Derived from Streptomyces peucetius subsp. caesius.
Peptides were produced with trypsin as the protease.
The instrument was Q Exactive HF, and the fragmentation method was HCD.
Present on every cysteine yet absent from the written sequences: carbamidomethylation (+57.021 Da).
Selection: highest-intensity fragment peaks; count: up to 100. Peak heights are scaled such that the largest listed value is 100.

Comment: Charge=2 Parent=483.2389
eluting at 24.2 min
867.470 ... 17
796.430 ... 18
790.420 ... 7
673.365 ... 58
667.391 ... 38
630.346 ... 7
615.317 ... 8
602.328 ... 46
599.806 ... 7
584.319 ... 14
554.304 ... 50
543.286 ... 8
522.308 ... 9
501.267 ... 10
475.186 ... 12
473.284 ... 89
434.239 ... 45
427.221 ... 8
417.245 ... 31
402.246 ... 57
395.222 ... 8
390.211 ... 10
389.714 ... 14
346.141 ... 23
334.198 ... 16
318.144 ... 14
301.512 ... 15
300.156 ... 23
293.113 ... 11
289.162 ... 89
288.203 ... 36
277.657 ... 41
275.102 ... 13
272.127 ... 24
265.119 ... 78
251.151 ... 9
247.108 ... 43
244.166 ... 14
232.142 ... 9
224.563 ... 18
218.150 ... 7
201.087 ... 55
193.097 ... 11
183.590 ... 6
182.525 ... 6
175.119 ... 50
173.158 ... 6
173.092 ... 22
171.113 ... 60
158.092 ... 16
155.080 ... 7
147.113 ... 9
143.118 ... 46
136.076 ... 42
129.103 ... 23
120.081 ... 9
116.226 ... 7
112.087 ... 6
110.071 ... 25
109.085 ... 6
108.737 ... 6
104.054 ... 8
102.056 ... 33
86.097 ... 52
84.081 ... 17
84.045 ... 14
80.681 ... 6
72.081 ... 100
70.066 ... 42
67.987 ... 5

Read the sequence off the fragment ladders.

For precursor m/z 483.2389 and charge 2+: neutral mass 964.463 Da.

y ladder, starting at 19.018 for water plus a proton, read from the C-terminus:
y1 175.119: +156.101 = R
y2 232.142: +57.023 = G
y3 289.162: +57.020 = G
y4 402.246: +113.084 = L/I
y5 473.284: +71.038 = A
y6 602.328: +129.044 = E
y7 673.365: +71.037 = A
The last y ion falls 292.11 short of MH+, which corresponds to a gap, perhaps E + Y

Putting the steps together: <gap 292.11>AEALGGR. This is not a full sequence. Read L as L or I.

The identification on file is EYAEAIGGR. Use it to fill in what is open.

The gap of 292.11 is EY, calculated 292.106.
The whole peptide comes to 964.461 Da, against 964.463 measured.

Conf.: 99%
Labelled peaks: 175.12 is y1 | 232.14 is y2 | 289.16 is y3 | 402.25 is y4 | 473.28 is y5 | 602.33 is y6 | 673.37 is y7 | 293.11 is b2 | 158.09 is y1-NH3 | 584.32 is y6-H2O | 275.10 is b2-H2O | 346.14 is b3-H2O | 475.19 is b4-H2O | 102.06 is a1 | 265.12 is a2 | 272.13 is internal-AEA | 84.05 is immonium E-H2O | 86.10 is immonium L/I | 112.09 is immonium R-NH3 | 136.08 is immonium Y
Probably mixed in: VAELHEIR (2+, m/z 483.77): 171.11 is b2 | 288.20 is y2 | 300.16 is b3 | 417.25 is y3 | 554.30 is y4 | 667.39 is y5 | 796.43 is y6 | 867.47 is y7